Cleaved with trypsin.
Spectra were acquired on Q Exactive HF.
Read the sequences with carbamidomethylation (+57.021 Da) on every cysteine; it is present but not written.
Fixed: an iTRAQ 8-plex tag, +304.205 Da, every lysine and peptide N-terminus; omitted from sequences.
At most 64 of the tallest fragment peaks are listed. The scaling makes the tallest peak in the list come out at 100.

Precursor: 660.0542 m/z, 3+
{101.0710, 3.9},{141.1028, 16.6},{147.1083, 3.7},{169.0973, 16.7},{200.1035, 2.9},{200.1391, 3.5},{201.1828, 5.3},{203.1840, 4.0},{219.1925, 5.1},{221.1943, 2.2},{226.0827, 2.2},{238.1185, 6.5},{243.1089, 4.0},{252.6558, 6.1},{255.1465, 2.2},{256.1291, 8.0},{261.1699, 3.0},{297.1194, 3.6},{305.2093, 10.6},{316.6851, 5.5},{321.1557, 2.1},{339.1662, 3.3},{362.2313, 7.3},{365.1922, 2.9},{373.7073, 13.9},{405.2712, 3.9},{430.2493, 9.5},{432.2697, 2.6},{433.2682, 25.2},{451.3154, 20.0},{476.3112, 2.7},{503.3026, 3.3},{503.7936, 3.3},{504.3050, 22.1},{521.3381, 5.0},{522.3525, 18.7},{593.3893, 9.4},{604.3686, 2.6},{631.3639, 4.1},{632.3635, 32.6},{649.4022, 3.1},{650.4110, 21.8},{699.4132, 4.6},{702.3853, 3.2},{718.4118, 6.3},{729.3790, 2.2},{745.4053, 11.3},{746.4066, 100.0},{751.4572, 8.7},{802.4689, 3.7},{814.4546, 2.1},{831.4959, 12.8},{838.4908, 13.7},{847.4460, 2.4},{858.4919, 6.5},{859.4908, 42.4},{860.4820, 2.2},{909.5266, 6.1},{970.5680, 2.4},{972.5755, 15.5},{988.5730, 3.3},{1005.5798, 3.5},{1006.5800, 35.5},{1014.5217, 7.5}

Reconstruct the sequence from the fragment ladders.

With m/z 660.0542 and charge 3+, the precursor has a neutral mass of 1977.141 Da.

From the C-terminus, the y series, with water plus one proton (19.018) as its origin:
y1 451.3154: +432.2976 = K(+304.21)
y2 522.3525: +71.0371 = A
y3 593.3893: +71.0368 = A
y4 650.4110: +57.0217 = G
y5 751.4572: +101.0462 = T
y6 838.4908: +87.0336 = S
y7 909.5266: +71.0358 = A
y8 1006.5800: +97.0534 = P
Mass difference, last y ion to MH+: 971.57 = residues not identified by this step

b series, reading in from the N-terminus, initial value a proton (1.007):
b1 362.2313: +361.2240 = G with the terminal +304.21
b2 433.2682: +71.0369 = A
b3 504.3050: +71.0368 = A
b4 632.3635: +128.0585 = Q
b5 746.4066: +114.0431 = N
b6 859.4908: +113.0842 = L/I
b7 972.5755: +113.0847 = L/I

The spectrum matches GAAQNIIPASTGAAK, whose calculated mass is 1977.147 Da. Caveat: nothing in these steps tells L from I.

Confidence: almost certain
Peak identities:
* 746.4066 = b5
* 859.4908 = b6
* 1006.5800 = y8
* 632.3635 = b4
* 433.2682 = b2
* 504.3050 = b3
* 650.4110 = y4
* 451.3154 = y1
* 522.3525 = y2
* 169.0973 = internal PA
* 141.1028 = internal PA-CO
* 972.5755 = b7
* 838.4908 = y6
* 831.4959 = a6
* 305.2093 = cleaved tag
* 593.3893 = y3
* 751.4572 = y5
* 256.1291 = internal PAS
* 362.2313 = b1
* 238.1185 = internal PAS-H2O
* 718.4118 = a5
* 909.5266 = y7
* 243.1089 = internal QN
* 101.0710 = Imm-Q
* 405.2712 = a2
* 503.7936 = y8^2
* 988.5730 = y8-H2O
* 200.1035 = internal AQ
* 476.3112 = a3
* 604.3686 = a4
* 729.3790 = b5-NH3